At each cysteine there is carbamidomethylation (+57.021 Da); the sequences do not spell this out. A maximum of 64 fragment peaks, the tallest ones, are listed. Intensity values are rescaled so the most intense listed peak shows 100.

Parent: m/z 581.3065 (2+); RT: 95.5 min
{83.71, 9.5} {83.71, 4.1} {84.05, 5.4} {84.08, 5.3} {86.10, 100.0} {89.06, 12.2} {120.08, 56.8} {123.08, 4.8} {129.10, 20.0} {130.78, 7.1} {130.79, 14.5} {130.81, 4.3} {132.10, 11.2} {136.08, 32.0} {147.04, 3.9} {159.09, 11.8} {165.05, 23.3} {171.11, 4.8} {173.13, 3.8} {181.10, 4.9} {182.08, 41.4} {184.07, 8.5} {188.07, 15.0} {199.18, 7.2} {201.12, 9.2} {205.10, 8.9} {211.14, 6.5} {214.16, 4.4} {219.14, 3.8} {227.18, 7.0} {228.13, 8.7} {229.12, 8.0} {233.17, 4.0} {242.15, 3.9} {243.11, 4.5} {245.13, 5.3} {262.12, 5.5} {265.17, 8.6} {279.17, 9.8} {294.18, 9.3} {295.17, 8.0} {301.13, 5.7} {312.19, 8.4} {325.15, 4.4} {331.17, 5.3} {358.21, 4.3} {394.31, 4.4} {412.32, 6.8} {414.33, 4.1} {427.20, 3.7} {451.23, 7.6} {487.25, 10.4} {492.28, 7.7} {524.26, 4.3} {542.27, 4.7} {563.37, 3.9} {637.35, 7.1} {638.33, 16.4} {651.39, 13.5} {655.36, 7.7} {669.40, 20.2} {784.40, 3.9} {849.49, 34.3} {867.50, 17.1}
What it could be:
1. QLWNIFNQV (fairly confident, 85%)
PTMs: none; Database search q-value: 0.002; Source protein: General transcription factor 3C polypeptide 3 (GTF3C3, Q9Y5Q9); Location: 701-709; Neutral mass: 1160.598 Da
Fragment assignments: 84.05 Q-NH3 immonium, 86.10 L/I immonium, 120.08 F immonium, 159.09 W immonium, 214.16 a2, 228.13 y2-H2O, 229.12 y2-NH3, 242.15 b2, 524.26 b4-H2O, 542.27 b4, 637.35 b5-H2O, 638.33 b5-NH3, 655.36 b5, 784.40 b6-H2O

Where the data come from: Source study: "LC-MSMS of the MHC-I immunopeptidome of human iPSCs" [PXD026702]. Taxon: Homo sapiens. No protease digestion was performed before the peptides were measured. Mass spectrometer used: Q Exactive HF.